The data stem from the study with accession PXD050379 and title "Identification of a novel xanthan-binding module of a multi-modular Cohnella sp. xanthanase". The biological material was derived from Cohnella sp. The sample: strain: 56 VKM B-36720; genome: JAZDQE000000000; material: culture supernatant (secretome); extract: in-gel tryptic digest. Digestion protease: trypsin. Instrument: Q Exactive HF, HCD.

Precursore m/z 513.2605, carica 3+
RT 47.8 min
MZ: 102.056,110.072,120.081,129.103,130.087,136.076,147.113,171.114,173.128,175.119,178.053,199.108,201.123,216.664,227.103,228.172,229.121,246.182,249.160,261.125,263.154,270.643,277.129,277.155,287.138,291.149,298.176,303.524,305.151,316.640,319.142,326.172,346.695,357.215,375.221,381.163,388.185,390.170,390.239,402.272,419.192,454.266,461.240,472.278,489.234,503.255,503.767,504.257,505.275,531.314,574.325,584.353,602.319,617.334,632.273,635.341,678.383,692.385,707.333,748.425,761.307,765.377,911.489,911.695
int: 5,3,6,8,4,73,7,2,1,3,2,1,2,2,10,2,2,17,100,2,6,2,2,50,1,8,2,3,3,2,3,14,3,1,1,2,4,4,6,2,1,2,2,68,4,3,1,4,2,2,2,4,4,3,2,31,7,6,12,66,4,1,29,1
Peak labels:
| m/z | ion |
|---|---|
| 147.11 | y1 +K |
| 402.27 | y4 +AAI |
| 531.31 | y5 +E |
| 678.38 | y6 +F |
| 388.19 | b4 |
| 632.27 | b6 +PM[+15.9949] |
| 316.64 | b6^2+ |
| 381.16 | b7^2+ +E |
| 129.10 | y1-18 |
| 130.09 | y1-17 |
| 102.06 | imm. E |
| 120.08 | imm. F |
Interpretation: SGKDPM[+15.9949]EVFEAAIK 90%
Mods: oxidation on M6
Monoisotopic mass: 1536.7494 Da
Precursor mass error: +6.7 ppm
Cleavages seen: 7 of 13
Observed mass: 1536.760 Da
Stretches of unproven order: S1-D4, P5-M6, A11-I13